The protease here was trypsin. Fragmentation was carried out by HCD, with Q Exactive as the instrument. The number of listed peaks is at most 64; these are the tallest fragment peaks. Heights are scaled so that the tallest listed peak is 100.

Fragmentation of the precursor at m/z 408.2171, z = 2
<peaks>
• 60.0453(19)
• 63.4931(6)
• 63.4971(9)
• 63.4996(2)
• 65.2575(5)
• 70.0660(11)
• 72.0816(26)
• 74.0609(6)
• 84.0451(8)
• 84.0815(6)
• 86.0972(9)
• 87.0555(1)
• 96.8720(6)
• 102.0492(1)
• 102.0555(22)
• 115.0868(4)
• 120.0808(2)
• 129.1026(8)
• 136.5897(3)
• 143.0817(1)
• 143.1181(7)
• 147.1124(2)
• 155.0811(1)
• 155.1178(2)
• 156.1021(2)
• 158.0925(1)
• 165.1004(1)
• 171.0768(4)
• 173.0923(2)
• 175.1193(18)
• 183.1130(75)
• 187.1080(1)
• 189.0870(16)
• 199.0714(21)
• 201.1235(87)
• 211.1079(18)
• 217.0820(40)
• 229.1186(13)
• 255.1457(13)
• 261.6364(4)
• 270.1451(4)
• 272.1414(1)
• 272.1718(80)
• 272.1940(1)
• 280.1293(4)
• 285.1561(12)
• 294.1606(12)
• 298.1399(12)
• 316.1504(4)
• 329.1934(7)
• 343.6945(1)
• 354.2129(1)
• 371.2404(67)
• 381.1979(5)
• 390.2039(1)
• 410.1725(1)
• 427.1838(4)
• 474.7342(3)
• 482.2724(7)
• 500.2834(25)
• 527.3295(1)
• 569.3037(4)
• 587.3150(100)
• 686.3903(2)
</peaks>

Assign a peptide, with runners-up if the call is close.
#1 EVSEVPR (confidence 99%)

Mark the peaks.
175.1193 [y1+], 272.1718 [y2+], 371.2404 [y3+], 500.2834 [y4+], 587.3150 [y5+], 294.1606 [y5++], 686.3903 [y6+], 343.6945 [y6++], 229.1186 [b2+], 316.1504 [b3+], 158.0925 [y1-NH3+], 255.1457 [y2-NH3+], 354.2129 [y3-NH3+], 482.2724 [y4-H2O+], 569.3037 [y5-H2O+], 285.1561 [y5-H2O++], 211.1079 [b2-H2O+], 298.1399 [b3-H2O+], 427.1838 [b4-H2O+], 102.0555 [a1+], 201.1235 [a2+], 187.1080 [internal-VS], 189.0870 [internal-SE-CO], 199.0714 [internal-SE-H2O], 217.0820 [internal-SE], 60.0453 [imm(S)], 70.0660 [imm(P)], 72.0816 [imm(V)], 84.0451 [imm(E-H2O)]